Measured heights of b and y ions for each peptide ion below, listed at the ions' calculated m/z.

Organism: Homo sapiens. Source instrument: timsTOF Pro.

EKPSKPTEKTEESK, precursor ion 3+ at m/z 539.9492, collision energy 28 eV
363.187, int 45 = y3
593.278, int 100 = y5
632.325, int 24 = y11++
680.851, int 70 = y12++
721.373, int 51 = y6
1048.516, int 12 = y9

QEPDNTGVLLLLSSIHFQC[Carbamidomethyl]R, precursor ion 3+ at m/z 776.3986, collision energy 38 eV
355.161, int 28 = b3
374.171, int 100 = y5++
463.208, int 47 = y3
517.745, int 56 = y8++
610.277, int 54 = y4
630.830, int 46 = y10++
747.336, int 49 = y5
821.958, int 45 = y14++
860.420, int 12 = y6
872.482, int 75 = y15++
929.504, int 59 = y16++
947.452, int 33 = y7
1034.484, int 68 = y8
1035.544, int 55 = y18++
1067.537, int 12 = b10
1147.568, int 32 = y9
1260.652, int 52 = y10

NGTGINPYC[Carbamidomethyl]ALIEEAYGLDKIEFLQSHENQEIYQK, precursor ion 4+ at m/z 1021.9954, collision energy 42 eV
273.119, int 52 = b3
330.141, int 91 = b4
438.235, int 67 = y3
443.225, int 76 = b5
551.319, int 50 = y4
557.268, int 33 = b6
594.786, int 33 = y9++
638.302, int 39 = y10++
654.321, int 15 = b7
680.361, int 17 = y5
702.331, int 64 = y11++
808.420, int 30 = y6
817.384, int 15 = b8
832.407, int 42 = y13++
977.415, int 83 = b9
1017.518, int 70 = y16++
1051.505, int 50 = y8
1090.520, int 100 = b20++
1161.536, int 15 = b11
1188.564, int 100 = y9
1277.135, int 65 = y21++
1406.177, int 17 = y23++
1462.719, int 33 = y24++

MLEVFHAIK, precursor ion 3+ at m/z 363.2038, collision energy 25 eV
260.197, int 26 = y2
331.234, int 89 = y3
422.240, int 100 = y7++
468.293, int 58 = y4
615.361, int 33 = y5
714.430, int 27 = y6
843.472, int 41 = y7

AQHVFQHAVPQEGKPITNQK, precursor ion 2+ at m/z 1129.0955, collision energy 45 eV
337.162, int 61 = b3
436.230, int 40 = b4
490.262, int 64 = y4
583.299, int 100 = b5
603.346, int 53 = y5
700.399, int 41 = y6
711.357, int 61 = b6
919.453, int 73 = b8
1018.522, int 23 = b9
1239.669, int 10 = y11
1338.738, int 11 = y12

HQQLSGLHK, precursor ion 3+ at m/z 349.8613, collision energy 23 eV
266.125, int 54 = b2
284.172, int 70 = y2
394.183, int 100 = b3
454.277, int 79 = y4
507.267, int 75 = b4
541.309, int 77 = y5
651.321, int 75 = b6

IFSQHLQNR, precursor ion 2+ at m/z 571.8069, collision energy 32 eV
417.220, int 71 = y3
476.250, int 24 = b4
530.305, int 64 = y4
613.309, int 42 = b5
667.363, int 100 = y5
726.393, int 17 = b6
795.422, int 36 = y6
882.454, int 97 = y7
968.495, int 19 = b8

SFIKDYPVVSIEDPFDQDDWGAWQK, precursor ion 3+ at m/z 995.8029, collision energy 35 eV
235.108, int 6 = b2
275.171, int 9 = y2
348.192, int 8 = b3
426.219, int 14 = b7++
461.251, int 41 = y3
475.753, int 13 = b8++
476.287, int 7 = b4
503.225, int 3 = y8++
525.287, int 17 = b9++
532.288, int 18 = y4
567.254, int 6 = y9++
568.803, int 20 = b10++
589.309, int 43 = y5
591.314, int 16 = b5
624.768, int 6 = y10++
625.345, int 12 = b11++
689.866, int 20 = b12++
698.302, int 1 = y11++
746.828, int 100 = y12++
747.380, int 22 = b13++
754.377, int 34 = b6
775.389, int 15 = y6
795.906, int 9 = b14++
804.342, int 25 = y13++
851.430, int 8 = b7
868.863, int 24 = y14++
869.440, int 6 = b15++
890.416, int 12 = y7
925.405, int 11 = y15++
926.954, int 7 = b16++
950.498, int 24 = b8
968.921, int 16 = y16++
990.983, int 6 = b17++
1005.442, int 12 = y8
1018.455, int 13 = y17++
1048.497, int 5 = b18++
1049.567, int 26 = b9
1067.990, int 7 = y18++
1106.010, int 13 = b19++
1116.516, int 5 = y19++
1133.501, int 15 = y9
1136.599, int 13 = b10
1198.047, int 4 = y20++
1199.050, int 15 = b20++
1227.560, int 11 = b21++
1248.528, int 11 = y10
1249.683, int 4 = b11
1255.561, int 1 = y21++
1263.079, int 10 = b22++
1319.608, int 1 = y22++
1356.119, int 9 = b23++
1376.151, int 6 = y23++
1378.725, int 11 = b12
1395.596, int 3 = y11
1420.148, int 5 = b24++
1492.649, int 4 = y12
1493.752, int 6 = b13
1607.676, int 4 = y13

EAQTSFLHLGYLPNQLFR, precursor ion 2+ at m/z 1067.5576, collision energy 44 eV
329.146, int 14 = b3
430.193, int 100 = b4
435.271, int 61 = y3
517.225, int 15 = b5
563.330, int 61 = y4
664.294, int 61 = b6
677.373, int 30 = y5
774.426, int 51 = y6
777.378, int 15 = b7
887.510, int 31 = y7
914.437, int 14 = b8
1027.521, int 76 = b9
1084.542, int 14 = b10
1107.595, int 35 = y9
1220.679, int 15 = y10
1247.605, int 32 = b11
1357.738, int 34 = y11
1360.690, int 56 = b12